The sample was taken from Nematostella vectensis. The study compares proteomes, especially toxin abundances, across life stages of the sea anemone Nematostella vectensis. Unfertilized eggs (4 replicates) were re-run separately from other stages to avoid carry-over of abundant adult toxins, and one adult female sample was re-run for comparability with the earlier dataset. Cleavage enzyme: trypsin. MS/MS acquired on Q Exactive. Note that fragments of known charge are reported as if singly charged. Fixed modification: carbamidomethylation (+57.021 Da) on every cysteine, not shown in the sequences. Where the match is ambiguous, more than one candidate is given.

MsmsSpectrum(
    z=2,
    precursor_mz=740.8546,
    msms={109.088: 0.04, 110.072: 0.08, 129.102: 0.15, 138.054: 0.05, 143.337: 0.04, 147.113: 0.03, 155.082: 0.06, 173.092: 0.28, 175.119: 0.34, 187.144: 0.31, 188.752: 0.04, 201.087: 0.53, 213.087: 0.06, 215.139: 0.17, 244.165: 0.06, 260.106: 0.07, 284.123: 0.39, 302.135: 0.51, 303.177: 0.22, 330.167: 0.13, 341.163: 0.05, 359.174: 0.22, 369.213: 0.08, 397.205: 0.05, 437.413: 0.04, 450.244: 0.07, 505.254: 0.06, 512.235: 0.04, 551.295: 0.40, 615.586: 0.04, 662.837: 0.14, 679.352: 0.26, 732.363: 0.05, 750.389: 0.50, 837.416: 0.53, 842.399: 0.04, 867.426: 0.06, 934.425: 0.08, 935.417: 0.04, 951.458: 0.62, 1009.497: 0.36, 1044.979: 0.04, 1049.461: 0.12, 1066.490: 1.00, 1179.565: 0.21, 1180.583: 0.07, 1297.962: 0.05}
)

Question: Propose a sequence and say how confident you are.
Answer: AETLDNSAQTFQR
Certainty: 99%

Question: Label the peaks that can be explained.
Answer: y9 1066.49 | y8 951.46 | b2 201.09 | y7 837.42 | b3 302.14 | y6 750.39 | y4 551.30 | b3-H2O 284.12 | y1 175.12 | internal TL-CO 187.14 | a2 173.09 | y5 679.35 | y2 303.18 | y10 1179.57 | internal TL 215.14 | internal TLD 330.17 | y9-NH3 1049.46 | y8-NH3 934.43 | y3 450.24 | b4-H2O 397.21 | b5-H2O 512.24